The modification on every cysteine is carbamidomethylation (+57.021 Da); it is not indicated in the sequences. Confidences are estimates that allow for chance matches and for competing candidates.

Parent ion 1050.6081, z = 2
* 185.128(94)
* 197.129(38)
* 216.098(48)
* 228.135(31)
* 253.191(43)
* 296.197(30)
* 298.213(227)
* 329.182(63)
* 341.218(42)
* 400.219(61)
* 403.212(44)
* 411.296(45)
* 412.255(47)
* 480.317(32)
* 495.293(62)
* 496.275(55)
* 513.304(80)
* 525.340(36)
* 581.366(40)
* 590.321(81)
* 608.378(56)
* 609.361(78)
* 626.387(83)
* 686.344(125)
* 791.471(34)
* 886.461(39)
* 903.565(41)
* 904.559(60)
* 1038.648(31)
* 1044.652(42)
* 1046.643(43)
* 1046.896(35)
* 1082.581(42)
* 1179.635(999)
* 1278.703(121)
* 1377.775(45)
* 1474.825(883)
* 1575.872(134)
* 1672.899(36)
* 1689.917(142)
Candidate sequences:
- LAILNTPVVPPVSLPWPMR, probability 0.99
Modified residues: none
Formula: C100H162N24O23S
Error: +2.4 ppm
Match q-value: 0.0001
Species: Synechocystis sp.
Precursor neutral mass: 2099.202 Da
Assignments: 185.128 b2 | 197.129 internal-PV | 216.098 internal-NT | 228.135 internal-LN | 296.197 internal-PVV | 298.213 b3 | 329.182 internal-LNT | 341.218 internal-ILN | 403.212 y3 | 411.296 b4 | 412.255 internal-AILN | 525.340 b5 | 590.321 y10++ | 608.378 b6-H2O | 609.361 b6-NH3 | 626.387 b6 | 686.344 y5 | 886.461 y7 | 903.565 b9-H2O | 904.559 b9-NH3 | 1082.581 y9 | 1179.635 y10 | 1278.703 y11 | 1377.775 y12 | 1474.825 y13 | 1575.872 y14 | 1672.899 y15-NH3 | 1689.917 y15

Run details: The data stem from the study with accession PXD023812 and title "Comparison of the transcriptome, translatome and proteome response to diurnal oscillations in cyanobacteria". The origin of the sample is Synechocystis sp. PCC 6803 substr. GT-I. Recorded for this sample: strain: PCC 6803 substrain GT-I; material: cells; medium: BG-11; setting: turbidostat photobioreactor, artificial day-night light regime, 7% CO2. Enzymatic digestion was performed using trypsin. Acquisition: HCD on Q Exactive HF.